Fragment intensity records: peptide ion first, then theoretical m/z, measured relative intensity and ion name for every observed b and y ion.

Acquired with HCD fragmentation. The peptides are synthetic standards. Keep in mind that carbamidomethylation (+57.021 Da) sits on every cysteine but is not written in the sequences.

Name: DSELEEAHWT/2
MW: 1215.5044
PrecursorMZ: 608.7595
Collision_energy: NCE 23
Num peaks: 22
120.066 65 y1
203.066 270 b2
306.145 82 y2
332.109 759 b3
386.667 24 y6++
443.204 282 y3
443.209 282 y7++
445.193 343 b4
456.191 4 b8++
507.730 135 y8++
514.241 272 y4
549.230 29 b9++
551.246 36 y9++
574.235 163 b5
643.283 548 y5
703.278 57 b6
772.326 999 y6
774.315 40 b7
885.410 633 y7
911.374 66 b8
1014.453 156 y8
1097.453 30 b9

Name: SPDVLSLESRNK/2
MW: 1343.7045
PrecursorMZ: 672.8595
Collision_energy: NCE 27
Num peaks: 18
147.113 48 y1
185.092 32 b2
261.156 41 y2
300.119 414 b3
399.187 606 b4
504.289 244 y4
512.271 298 b5
523.304 204 y9++
580.817 265 y10++
599.304 110 b6
629.344 210 y11++
633.331 242 y5
746.416 214 y6
833.448 999 y7
946.532 739 y8
1045.600 64 y9
1084.563 42 b10
1160.627 117 y10

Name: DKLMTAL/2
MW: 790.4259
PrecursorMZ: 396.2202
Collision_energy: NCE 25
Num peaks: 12
132.102 999 y1
203.139 288 y2
244.129 86 b2
295.154 20 b5++
304.187 68 y3
330.673 10 b6++
357.213 83 b3
435.227 13 y4
488.254 139 b4
589.301 183 b5
660.339 332 b6
676.406 10 y6

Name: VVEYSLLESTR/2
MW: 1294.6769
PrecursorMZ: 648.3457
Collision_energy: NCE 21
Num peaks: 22
175.119 36 y1
199.144 871 b2
276.167 62 y2
328.187 408 b3
363.199 216 y3
403.224 6 y7++
484.756 19 y8++
491.250 136 b4
492.241 431 y4
549.277 199 y9++
578.282 77 b5
598.812 79 y10++
605.325 438 y5
691.366 99 b6
718.409 225 y6
804.450 80 b7
805.441 535 y7
933.493 50 b8
968.505 499 y8
1020.525 15 b9
1097.547 999 y9
1196.616 51 y10

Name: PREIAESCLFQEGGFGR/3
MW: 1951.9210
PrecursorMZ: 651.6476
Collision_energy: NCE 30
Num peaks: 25
175.119 61 y1
232.140 122 y2
348.687 105 b6++
375.680 84 y7++
379.209 98 y3
383.204 79 b3
392.203 74 b7++
436.230 166 y4
449.214 208 y8++
472.219 229 b8++
493.252 977 y5
496.288 71 b4
528.761 150 b9++
567.325 150 b5
622.294 999 y6
666.324 73 b11++
696.367 319 b6
730.846 46 b12++
750.353 977 y7
783.400 240 b7
897.421 809 y8
943.430 440 b8
1010.505 205 y9
1056.514 436 b9
1203.583 167 b10

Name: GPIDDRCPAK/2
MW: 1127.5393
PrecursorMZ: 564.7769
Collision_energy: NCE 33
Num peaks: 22
147.113 566 y1
155.081 999 b2
218.150 53 y2
268.166 154 b3
315.203 246 y3
373.684 174 y6++
383.193 208 b4
407.679 126 b7++
431.198 143 y7++
456.206 83 b8++
475.233 83 y4
487.740 64 y8++
491.724 118 b9++
498.219 192 b5
536.266 533 y9++
631.334 418 y5
654.321 122 b6
746.361 509 y6
814.351 376 b7
861.388 932 y7
974.472 423 y8
982.441 519 b9

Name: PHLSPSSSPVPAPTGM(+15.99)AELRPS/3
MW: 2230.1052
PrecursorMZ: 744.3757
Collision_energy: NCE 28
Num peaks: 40
203.103 79 y2
235.119 127 b2
266.648 4 b5++
310.164 12 b6++
348.203 38 b3
359.204 47 y3
397.196 38 b8++
410.205 8 y7++
435.235 92 b4
445.722 86 b9++
472.288 87 y4
489.240 8 y9++
495.256 40 b10++
532.288 18 b5
537.766 999 y10++
543.783 58 b11++
573.285 87 y11++
579.301 34 b12++
601.330 63 y5
619.320 36 b6
621.811 472 y12++
671.345 11 y13++
672.367 100 y6
678.351 11 b14++
706.352 45 b7
719.872 13 y14++
763.388 11 y15++
780.380 11 b16++
793.384 324 b8
819.403 39 y7
876.424 153 y8
890.437 24 b9
898.946 8 y18++
977.472 102 y9
989.505 567 b10
1074.525 369 y10
1145.562 59 y11
1157.595 153 b12
1242.615 324 y12
1341.683 7 y13

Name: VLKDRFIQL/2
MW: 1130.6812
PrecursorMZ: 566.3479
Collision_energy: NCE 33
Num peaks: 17
132.102 116 y1
213.160 172 b2
260.160 83 y2
373.245 55 y3
380.229 56 b6++
436.771 44 b7++
460.272 267 y7++
500.801 107 b8++
516.814 136 y8++
612.383 44 b5
676.414 142 y5
759.451 111 b6
791.441 429 y6
872.535 278 b7
919.536 999 y7
1000.594 61 b8
1032.620 198 y8